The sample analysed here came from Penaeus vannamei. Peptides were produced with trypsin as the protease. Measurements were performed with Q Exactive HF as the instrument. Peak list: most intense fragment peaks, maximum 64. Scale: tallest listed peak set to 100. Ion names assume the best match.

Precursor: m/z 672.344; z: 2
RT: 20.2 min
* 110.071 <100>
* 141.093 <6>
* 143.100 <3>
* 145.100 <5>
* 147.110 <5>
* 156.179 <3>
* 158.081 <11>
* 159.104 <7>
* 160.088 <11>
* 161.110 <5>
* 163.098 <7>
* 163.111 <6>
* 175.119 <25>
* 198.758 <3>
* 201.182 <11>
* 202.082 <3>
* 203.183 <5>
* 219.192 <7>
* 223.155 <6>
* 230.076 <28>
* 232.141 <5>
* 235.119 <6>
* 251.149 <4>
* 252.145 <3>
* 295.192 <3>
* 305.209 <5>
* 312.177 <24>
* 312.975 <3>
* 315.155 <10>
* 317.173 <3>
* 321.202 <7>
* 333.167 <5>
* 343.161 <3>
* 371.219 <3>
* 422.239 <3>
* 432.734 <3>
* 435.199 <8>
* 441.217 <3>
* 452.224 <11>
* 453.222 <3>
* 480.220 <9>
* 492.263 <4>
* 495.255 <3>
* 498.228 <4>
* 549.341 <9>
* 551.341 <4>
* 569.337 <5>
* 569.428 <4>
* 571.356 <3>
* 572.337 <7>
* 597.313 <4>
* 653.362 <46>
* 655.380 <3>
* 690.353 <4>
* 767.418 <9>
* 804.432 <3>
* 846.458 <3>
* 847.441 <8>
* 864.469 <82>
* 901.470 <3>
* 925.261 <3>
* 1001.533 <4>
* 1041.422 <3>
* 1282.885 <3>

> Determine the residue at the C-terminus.
Arginine (R).

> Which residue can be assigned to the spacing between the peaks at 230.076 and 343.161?
That is a gap of 113.085, so it matches leucine or isoleucine (L/I) (residue mass 113.084).

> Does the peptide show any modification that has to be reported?
No, none.

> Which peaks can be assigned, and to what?
y1 = 175.119 | y2 = 312.177 | y3 = 441.217 | y5 = 597.313 | y7 = 767.418 | y8 = 864.469 | y8(2+) = 432.734 | y9 = 1001.533 | b2 = 230.076 | b3 = 343.161 | b4 = 480.220 | y8-H2O = 846.458 | y8-NH3 = 847.441 | y9-H2O(2+) = 492.263 | a2 = 202.082 | a4 = 452.224 | int. LH-CO = 223.155 | int. HP = 235.119 | int. LH = 251.149 | imm(H) = 110.071

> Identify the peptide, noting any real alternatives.
DNLHPGIGVEHR [confident, 99%]

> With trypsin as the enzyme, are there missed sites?
No site was missed.

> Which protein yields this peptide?
Glucosidase II subunit alpha (C7M84_001073, A0A3R7PRD0), residues 533 to 544.

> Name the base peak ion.
That peak, m/z 110.071, is imm(H): the immonium ion of histidine.